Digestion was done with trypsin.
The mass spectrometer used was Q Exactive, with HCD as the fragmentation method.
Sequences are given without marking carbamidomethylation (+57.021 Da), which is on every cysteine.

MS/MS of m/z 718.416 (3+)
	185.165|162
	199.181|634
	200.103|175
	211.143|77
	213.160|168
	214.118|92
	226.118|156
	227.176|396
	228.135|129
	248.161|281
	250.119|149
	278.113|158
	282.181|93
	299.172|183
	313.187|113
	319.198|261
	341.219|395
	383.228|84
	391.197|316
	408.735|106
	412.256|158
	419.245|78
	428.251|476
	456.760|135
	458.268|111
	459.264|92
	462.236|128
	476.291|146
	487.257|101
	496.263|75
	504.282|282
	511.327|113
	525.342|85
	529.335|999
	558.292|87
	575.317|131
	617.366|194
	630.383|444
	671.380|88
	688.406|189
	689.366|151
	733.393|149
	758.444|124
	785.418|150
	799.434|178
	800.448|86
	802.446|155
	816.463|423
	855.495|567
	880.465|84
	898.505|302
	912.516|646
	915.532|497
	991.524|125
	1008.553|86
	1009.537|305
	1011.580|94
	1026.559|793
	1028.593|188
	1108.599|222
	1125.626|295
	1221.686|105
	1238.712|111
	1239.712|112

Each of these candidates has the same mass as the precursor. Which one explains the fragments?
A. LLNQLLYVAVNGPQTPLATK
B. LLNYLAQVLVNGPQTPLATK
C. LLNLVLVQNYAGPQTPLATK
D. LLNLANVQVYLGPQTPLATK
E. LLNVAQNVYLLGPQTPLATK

Option: B; peptide: LLNYLAQVLVNGPQTPLATK. Matched b and y ion counts: 13 for A, 19 for B, 11 for C, 12 for D and 12 for E.

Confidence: 0.99
Peak annotations:
mz,ion
185.165,VL-CO internal
199.181,a2
200.103,AQ internal
211.143,PL internal
213.160,VL internal
214.118,VN internal
226.118,PQ internal
227.176,b2
228.135,LN internal
248.161,y2
250.119,NY-CO internal
278.113,NY internal
282.181,PLA internal
299.172,AQV internal
313.187,LAQ internal
319.198,y3
341.219,b3
383.228,TPLA internal
391.197,LNY internal
412.256,LAQV internal
419.245,y8-H2O(2+)
428.251,y8(2+)
456.760,y9(2+)
462.236,NYLA internal
487.257,b4-NH3
504.282,b4
511.327,y5-H2O
529.335,y5
617.366,b5
630.383,y6
671.380,b6-NH3
688.406,b6
758.444,y7
799.434,b7-NH3
816.463,b7
855.495,y8
898.505,b8-NH3
912.516,y9
915.532,b8
1008.553,y10-H2O
1009.537,y10-NH3
1011.580,b9-NH3
1026.559,y10
1108.599,y11-NH3
1125.626,y11
1221.686,y12-NH3
1238.712,y12
1239.712,y12 iso1